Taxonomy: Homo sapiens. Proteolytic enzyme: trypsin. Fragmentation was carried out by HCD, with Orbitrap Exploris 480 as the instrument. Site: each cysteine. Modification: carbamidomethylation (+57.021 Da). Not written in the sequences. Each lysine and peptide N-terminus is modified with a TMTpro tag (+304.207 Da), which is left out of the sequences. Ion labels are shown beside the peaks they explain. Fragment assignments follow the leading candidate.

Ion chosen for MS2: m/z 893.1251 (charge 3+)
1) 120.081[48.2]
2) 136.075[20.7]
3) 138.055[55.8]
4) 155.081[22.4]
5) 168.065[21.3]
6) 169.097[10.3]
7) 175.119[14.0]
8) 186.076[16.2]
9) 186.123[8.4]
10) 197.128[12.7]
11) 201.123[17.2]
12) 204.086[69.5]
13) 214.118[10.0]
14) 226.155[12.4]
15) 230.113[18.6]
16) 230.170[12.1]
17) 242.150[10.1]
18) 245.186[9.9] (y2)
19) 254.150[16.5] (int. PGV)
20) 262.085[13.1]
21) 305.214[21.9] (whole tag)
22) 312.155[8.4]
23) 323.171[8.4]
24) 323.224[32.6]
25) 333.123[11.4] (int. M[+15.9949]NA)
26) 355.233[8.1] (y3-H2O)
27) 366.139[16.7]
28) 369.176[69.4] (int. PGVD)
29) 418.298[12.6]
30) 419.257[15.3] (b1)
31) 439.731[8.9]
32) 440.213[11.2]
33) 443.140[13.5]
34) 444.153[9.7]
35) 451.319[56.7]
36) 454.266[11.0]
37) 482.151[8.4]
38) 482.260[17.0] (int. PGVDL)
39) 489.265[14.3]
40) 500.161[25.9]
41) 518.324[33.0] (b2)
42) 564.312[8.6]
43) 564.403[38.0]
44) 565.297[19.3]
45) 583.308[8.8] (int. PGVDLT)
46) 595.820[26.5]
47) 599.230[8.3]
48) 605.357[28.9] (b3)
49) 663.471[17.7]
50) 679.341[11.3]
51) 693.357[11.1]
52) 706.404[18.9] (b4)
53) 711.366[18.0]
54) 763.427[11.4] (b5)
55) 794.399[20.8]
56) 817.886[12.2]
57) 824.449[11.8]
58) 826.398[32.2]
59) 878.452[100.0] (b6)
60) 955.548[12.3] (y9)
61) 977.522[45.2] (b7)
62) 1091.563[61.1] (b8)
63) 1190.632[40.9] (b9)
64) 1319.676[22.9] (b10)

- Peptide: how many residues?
  Number of residues: 23.

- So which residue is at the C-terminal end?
  L/I, that is, leucine or isoleucine.

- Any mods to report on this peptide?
  Yes (oxidation on M11).

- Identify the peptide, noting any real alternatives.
  1) NVSTGDVNVEM[+15.9949]NAAPGVDLTQLL [good, 95%]

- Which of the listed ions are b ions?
  b1, b2, b3, b4, b5, b6, b7, b8, b9 and b10.